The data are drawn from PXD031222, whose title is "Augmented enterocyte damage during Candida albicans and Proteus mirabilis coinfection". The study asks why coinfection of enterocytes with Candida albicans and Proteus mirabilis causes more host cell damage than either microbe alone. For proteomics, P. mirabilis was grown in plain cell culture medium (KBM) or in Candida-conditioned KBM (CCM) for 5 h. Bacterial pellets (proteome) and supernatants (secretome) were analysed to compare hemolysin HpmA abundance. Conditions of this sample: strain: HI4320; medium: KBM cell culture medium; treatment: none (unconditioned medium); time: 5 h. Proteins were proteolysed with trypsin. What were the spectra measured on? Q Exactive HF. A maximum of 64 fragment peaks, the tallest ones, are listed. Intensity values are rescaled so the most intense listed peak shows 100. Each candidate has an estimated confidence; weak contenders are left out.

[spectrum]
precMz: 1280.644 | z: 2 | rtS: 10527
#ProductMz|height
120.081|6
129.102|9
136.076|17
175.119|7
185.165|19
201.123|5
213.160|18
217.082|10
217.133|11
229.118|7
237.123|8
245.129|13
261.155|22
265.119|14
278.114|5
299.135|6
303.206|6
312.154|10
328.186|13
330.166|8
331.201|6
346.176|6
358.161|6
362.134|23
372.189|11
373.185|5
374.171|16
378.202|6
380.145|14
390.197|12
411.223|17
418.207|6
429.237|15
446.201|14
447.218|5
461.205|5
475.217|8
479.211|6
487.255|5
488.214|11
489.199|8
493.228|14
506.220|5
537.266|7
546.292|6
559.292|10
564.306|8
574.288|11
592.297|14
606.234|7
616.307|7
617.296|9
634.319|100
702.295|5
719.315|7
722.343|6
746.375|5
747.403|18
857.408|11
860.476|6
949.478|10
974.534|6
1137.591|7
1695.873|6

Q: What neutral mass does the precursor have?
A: 2559.273 Da. Working: subtract the proton mass 1.00728 from the m/z, then multiply by 2.

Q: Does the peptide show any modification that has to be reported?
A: Yep: carbamidomethylation on C7.

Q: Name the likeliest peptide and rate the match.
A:
1. VIDTYIC(cam)PSNFIYNLLPFENK (99%)

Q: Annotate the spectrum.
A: 261.155 (y2), 390.197 (y3), 537.266 (y4), 634.319 (y5), 747.403 (y6), 974.534 (y8), 1137.591 (y9), 1695.873 (y14), 213.160 (b2), 328.186 (b3), 429.237 (b4), 592.297 (b5), 129.102 (y1-H2O), 372.189 (y3-H2O), 616.307 (y5-H2O), 617.296 (y5-NH3), 411.223 (b4-H2O), 574.288 (b5-H2O), 185.165 (a2), 564.306 (a5), 201.123 (int. ID-CO), 217.082 (int. DT), 217.133 (int. PF-CO), 229.118 (int. ID), 237.123 (int. TY-CO), 245.129 (int. PF), 265.119 (int. TY), 278.114 (int. YN), 299.135 (int. PSN), 312.154 (int. IDT-H2O), 330.166 (int. IDT), 362.134 (int. DTY-H2O), 374.171 (int. PFE), 378.202 (int. TYI), 380.145 (int. DTY), 446.201 (int. PSNF), 487.255 (int. LPFE), 488.214 (int. PFEN), 493.228 (int. IDTY), 120.081 (imm(F)), 136.076 (imm(Y))